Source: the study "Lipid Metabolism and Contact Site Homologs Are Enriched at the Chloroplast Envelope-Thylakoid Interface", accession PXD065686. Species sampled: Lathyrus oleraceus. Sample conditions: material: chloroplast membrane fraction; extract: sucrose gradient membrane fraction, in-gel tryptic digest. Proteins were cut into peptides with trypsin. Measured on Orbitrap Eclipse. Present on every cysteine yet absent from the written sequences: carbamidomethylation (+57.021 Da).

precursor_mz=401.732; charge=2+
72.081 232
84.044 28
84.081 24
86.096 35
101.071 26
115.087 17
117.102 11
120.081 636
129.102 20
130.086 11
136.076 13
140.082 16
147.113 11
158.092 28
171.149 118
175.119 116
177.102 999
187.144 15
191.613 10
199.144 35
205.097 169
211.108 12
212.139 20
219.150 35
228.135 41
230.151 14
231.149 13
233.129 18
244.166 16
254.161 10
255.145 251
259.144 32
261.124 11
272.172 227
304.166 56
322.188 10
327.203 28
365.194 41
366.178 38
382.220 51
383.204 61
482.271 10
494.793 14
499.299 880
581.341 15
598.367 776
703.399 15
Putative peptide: GFVVQPR - probable, 90%
Modified residues: none
Molecular formula: C37H59N11O9
Calculated mass: 801.4497 Da
Matched intensity: 91%
Bonds covered: 4 of 6
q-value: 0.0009
From protein: Embryo defective 1703 (KIW84_045466, A0A9D4XNW4)
Location: 245-251
Species: Pisum sativum
Precursor neutral mass: 801.449 Da
Order taken from the database: G1-F2, V4-Q5
Annotated peaks: {"72.081": "V immonium", "84.044": "Q-NH3 immonium", "101.071": "Q immonium", "120.081": "F immonium", "158.092": "y1-NH3", "171.149": "internal-VV-CO", "175.119": "y1", "177.102": "a2", "199.144": "internal-VV", "205.097": "b2", "228.135": "internal-VQ", "254.161": "y2-H2O", "255.145": "y2-NH3", "272.172": "y2", "304.166": "b3", "327.203": "internal-VVQ", "382.220": "y3-H2O", "383.204": "y3-NH3", "482.271": "y4-NH3", "499.299": "y4", "581.341": "y5-NH3", "598.367": "y5"}